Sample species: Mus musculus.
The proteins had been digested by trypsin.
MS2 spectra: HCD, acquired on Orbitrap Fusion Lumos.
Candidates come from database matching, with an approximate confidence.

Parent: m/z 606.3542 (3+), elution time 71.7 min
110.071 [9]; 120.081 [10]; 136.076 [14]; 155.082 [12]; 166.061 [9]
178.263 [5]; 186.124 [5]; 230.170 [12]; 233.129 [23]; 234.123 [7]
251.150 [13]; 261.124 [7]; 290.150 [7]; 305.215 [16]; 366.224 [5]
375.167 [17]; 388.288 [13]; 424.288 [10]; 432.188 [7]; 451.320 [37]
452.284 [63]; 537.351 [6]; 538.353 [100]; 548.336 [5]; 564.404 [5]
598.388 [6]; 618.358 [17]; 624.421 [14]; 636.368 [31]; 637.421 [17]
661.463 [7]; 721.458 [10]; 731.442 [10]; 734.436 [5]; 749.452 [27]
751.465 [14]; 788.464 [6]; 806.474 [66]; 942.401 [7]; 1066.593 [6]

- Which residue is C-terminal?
  K = lysine.

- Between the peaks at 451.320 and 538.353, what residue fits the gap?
  Difference 87.033, in line with serine (S) (residue mass 87.032).

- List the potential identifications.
  (tmtpro)-FPSLGPYNVSK(tmtpro) (very high)

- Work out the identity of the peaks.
  451.320 y1, 538.353 y2, 637.421 y3, 751.465 y4, 452.284 b1, 636.368 b3, 749.452 b4, 806.474 b5, 1066.593 b7, 734.436 y4-NH3, 618.358 b3-H2O, 731.442 b4-H2O, 788.464 b5-H2O, 424.288 a1, 721.458 a4, 155.082 internal-GP, 233.129 internal-PY-CO, 261.124 internal-PY, 375.167 internal-PYN, 432.188 internal-GPYN, 120.081 imm. F, 136.076 imm. Y, 305.215 tag ion